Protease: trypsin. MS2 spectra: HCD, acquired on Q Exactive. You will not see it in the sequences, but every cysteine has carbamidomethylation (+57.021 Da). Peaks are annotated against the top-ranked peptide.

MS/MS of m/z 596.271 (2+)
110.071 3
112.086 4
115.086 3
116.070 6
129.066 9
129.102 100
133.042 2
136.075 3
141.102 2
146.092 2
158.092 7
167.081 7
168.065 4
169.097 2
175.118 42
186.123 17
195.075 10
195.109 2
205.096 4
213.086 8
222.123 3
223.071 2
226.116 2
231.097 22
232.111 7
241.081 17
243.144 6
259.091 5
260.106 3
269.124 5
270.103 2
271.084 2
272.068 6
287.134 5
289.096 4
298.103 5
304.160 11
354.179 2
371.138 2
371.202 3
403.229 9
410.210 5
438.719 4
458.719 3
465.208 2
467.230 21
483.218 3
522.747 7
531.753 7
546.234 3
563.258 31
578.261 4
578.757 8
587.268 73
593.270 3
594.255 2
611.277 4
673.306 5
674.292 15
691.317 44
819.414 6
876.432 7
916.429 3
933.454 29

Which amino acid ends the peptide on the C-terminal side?
Arginine, written R.

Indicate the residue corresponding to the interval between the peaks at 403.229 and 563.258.
Measured gap 160.029 versus residue mass 160.031: a match to cysteine (C) with carbamidomethylation.

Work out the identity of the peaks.
112.09  imm R-NH3
133.04  imm C(cam)
158.09  y1-NH3
175.12  y1
186.12  GK internal
231.10  a2
232.11  CV-CO internal
241.08  b2-H2O
243.14  GGK internal
259.09  b2
260.11  CV internal
287.13  y2-NH3
289.10  QC internal
298.10  b3-H2O
304.16  y2
371.20  GGKQ internal
403.23  y3
410.21  y6(2+)
438.72  y7(2+)
458.72  y8-NH3(2+)
467.23  y8(2+)
483.22  b5-H2O
522.75  y9-H2O(2+)
531.75  y9(2+)
546.23  y4-NH3
563.26  y4
587.27  prec-H2O(2+)
611.28  b6-H2O
673.31  y5-H2O
674.29  y5-NH3
691.32  y5
819.41  y6
876.43  y7
916.43  y8-NH3
933.45  y8

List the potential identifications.
#1 EEGGKQCVER | 99%

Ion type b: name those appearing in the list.
b2.

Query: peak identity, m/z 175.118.
m/z 175.118 is identified as y1, representing the last residue (R), charge 1+.

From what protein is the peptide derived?
Actin-like protein 6A (ACTL6A, O96019), residues 417 to 426; it is shared, with other genes numbering 1.